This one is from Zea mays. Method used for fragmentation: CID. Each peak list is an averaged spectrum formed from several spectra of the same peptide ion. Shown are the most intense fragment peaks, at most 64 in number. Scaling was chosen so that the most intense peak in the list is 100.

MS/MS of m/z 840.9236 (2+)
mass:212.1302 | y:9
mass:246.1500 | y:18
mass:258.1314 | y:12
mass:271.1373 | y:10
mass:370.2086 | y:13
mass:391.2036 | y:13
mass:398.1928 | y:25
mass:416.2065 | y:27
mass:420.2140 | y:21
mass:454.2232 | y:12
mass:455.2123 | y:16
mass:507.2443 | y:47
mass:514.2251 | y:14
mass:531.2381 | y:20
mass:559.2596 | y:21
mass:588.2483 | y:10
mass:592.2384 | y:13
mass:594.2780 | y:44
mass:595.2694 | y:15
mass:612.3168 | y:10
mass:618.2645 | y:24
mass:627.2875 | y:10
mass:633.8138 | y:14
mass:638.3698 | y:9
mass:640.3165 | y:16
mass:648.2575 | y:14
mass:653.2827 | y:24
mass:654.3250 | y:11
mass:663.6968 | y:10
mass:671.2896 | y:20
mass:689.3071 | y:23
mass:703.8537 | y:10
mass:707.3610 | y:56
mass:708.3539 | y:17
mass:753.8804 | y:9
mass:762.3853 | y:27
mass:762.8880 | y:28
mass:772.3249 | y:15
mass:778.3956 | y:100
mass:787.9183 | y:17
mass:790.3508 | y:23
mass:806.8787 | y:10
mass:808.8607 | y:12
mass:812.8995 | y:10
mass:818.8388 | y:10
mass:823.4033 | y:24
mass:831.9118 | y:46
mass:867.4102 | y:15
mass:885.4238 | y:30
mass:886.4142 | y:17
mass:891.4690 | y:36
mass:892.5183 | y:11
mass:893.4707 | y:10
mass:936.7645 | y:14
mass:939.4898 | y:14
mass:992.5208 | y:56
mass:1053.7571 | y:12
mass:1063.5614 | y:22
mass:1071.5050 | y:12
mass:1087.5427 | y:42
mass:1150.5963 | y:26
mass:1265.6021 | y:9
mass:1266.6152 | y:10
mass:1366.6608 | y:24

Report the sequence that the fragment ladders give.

The 2+ precursor at m/z 840.9236 corresponds to a neutral mass of 1679.833 Da.

y ions, from the C-terminus, starting at water plus a proton (19.018):
y2 246.1500: +227.1322 = a mass that would fit A + R, or L/I + N, or Q + V
y4 420.2140: +174.0640 = a mass that would fit A + C, or S + S
y5 507.2443: +87.0303 = S
y6 594.2780: +87.0337 = S
y7 707.3610: +113.0830 = L/I
y8 778.3956: +71.0346 = A
y9 891.4690: +113.0734 = L/I
y10 992.5208: +101.0518 = T
y11 1063.5614: +71.0406 = A
y12 1150.5963: +87.0349 = S
y14 1366.6608: +216.0645 = a mass that would fit D + T, or E + S
End of the y ladder to MH+: 314.18 = a mass that would fit K + W

b ladder, read from the N-terminal end, beginning with a proton (1.007):
b? 416.2065: +415.1992 = a gap, left open
b? 531.2381: +115.0316 = D
b? 618.2645: +87.0264 = S
b? 689.3071: +71.0426 = A
b? 790.3508: +101.0437 = T
b? 1087.5427: +297.1919 = a gap, left open

From b 416.2065, y 1366.6608 and the neutral mass: 101.02 = T

Putting the steps together: [gap 314.18]TDSATLALSS[gap 174.0640][gap 227.1322]. This is not a full sequence. L is written for L/I.

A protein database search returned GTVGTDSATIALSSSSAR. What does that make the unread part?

GTVG accounts for the 314.18 gap (calc. 314.159).
SS accounts for the 174.0640 gap (calc. 174.064).
AR accounts for the 227.1322 gap (calc. 227.138).
Peptide mass: 1679.833 Da (calculated).

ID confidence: 0.99
Peak labels: y2 246.1500; b5-H2O 398.1928; b5 416.2065; y4 420.2140; y5 507.2443; b6 531.2381; y6 594.2780; b7 618.2645; b8-H2O 671.2896; b8 689.3071; y7 707.3610; y7 isotope 708.3539; b9-H2O 772.3249; y8 778.3956; b9 790.3508; precursor-H2O++ 831.9118; b10-H2O 885.4238; b10-H2O isotope 886.4142; y9 891.4690; y10 992.5208; y11 1063.5614; b12 1087.5427; y12 1150.5963; y13 1265.6021; y13 isotope 1266.6152; y14 1366.6608